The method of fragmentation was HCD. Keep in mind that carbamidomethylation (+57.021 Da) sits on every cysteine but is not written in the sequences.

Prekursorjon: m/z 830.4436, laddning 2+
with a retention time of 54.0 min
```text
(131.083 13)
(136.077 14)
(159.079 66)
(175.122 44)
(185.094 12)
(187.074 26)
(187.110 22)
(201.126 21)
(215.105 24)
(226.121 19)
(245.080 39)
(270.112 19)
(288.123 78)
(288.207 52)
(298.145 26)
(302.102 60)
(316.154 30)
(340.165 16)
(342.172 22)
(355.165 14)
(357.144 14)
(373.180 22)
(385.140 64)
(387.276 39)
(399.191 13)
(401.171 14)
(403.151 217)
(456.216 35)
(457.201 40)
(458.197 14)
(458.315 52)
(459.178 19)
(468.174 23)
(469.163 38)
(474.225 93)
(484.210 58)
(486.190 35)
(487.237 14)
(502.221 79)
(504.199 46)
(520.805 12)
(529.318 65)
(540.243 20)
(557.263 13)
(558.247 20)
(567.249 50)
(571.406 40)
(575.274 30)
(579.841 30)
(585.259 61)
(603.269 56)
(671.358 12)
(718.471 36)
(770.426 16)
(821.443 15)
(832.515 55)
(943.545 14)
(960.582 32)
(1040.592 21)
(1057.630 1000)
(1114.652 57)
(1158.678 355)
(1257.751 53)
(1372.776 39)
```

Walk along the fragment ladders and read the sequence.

The 2+ precursor at m/z 830.4436 corresponds to a neutral mass of 1658.873 Da.

Reading the y ions from the C-terminus, with water plus a proton (19.018) as the start:
y1 175.122: +156.104 = R
y2 288.207: +113.085 = L/I
y3 387.276: +99.069 = V
y4 458.315: +71.039 = A
y5 571.406: +113.091 = L/I
y6 718.471: +147.065 = F
y7 832.515: +114.044 = N
y8 960.582: +128.067 = Q
y9 1057.630: +97.048 = P
y10 1158.678: +101.048 = T
y11 1257.751: +99.073 = V
y12 1372.776: +115.025 = D
End of the y ladder to MH+: 287.10 = a gap (residues unknown)

The b ladder begins at 1.007 (a proton) and is read from the N-terminus:
b2 159.079: +158.072 = possibly A + S, or G + T
b3 288.123: +129.044 = E
b4 403.151: +115.028 = D
b5 502.221: +99.070 = V
b6 603.269: +101.048 = T

Putting the steps together: <gap 158.072>EDVTPQNFLAVLR. This is not a full sequence. L stands for leucine or isoleucine, which have the same mass.

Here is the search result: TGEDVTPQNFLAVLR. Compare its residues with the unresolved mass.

TG weighs 158.069, for the gap of 158.072.
Its calculated mass is 1658.863 Da, and the precursor gives 1658.873.

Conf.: firm
Fragment ions:
a_2	131.083
b_2	159.079
y_1	175.122
GE internal	187.074
DV-CO internal	187.110
VT internal	201.126
DV internal	215.105
PQ internal	226.121
ED internal	245.080
b_3-H2O	270.112
b_3	288.123
y_2	288.207
DVT-H2O internal	298.145
GED internal	302.102
DVT internal	316.154
PQN internal	340.165
b_4-H2O	385.140
y_3	387.276
GEDV internal	401.171
b_4	403.151
y_4	458.315
a_5	474.225
b_5-H2O	484.210
PQNF internal	487.237
b_5	502.221
y_9-NH3++	520.805
y_9++	529.318
y_5	571.406
a_6	575.274
y_10++	579.841
b_6-H2O	585.259
b_6	603.269
PQNFLA internal	671.358
y_6	718.471
prec-H2O++	821.443
y_7	832.515
y_8-NH3	943.545
y_8	960.582
y_9	1057.630
y_10	1158.678
y_11	1257.751
y_12	1372.776